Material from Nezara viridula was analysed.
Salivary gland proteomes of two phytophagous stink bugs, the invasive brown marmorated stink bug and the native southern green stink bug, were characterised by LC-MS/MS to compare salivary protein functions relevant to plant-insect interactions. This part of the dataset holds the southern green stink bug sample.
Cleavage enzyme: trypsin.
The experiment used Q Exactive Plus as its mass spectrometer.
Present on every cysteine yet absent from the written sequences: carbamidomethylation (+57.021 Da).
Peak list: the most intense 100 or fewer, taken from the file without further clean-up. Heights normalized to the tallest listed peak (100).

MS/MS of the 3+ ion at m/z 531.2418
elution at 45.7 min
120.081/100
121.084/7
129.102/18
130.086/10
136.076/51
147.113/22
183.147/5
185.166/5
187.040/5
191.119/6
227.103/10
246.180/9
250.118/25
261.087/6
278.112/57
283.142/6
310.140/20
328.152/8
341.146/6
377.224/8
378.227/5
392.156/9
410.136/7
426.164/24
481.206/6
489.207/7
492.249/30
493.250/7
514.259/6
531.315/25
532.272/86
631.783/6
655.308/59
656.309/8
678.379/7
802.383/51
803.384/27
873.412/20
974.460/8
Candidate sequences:
  NYNPETAFYDMVK, very strong, 99%
Elemental formula: C72H102N16O23S
Theoretical neutral mass: 1590.7024 Da
Matched intensity: 78%
Bonds covered: 11 of 12
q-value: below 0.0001
Source protein: Mitochondrial cytochrome c oxidase subunit VIc/VIIs domain-containing protein (NEZAVI_LOCUS3465, A0A9P0EF77)
Position in protein: 57-69
Taxon: Nezara viridula
Order taken from the database: N1-Y2
Annotated peaks: 147.113 -> y1 +K | 246.180 -> y2 +V | 377.224 -> y3 +M | 492.249 -> y4 +D | 655.308 -> y5 +Y | 802.383 -> y6 +F | 873.412 -> y7 +A | 974.460 -> y8 +T | 278.112 -> b2 +NY | 392.156 -> b3 +N | 489.207 -> b4 +P | 129.102 -> y1-H2O | 130.086 -> y1-NH3 | 261.087 -> b2-NH3 | 250.118 -> a2 | 227.103 -> int. PE | 310.140 -> int. PET-H2O | 328.152 -> int. PET | 341.146 -> int. NPE | 410.136 -> int. YDM | 426.164 -> int. FYD | 120.081 -> immonium F | 136.076 -> immonium Y | 121.084 -> immonium F iso1 | 493.250 -> y4 iso1 | 656.309 -> y5 iso1 | 803.384 -> y6 iso1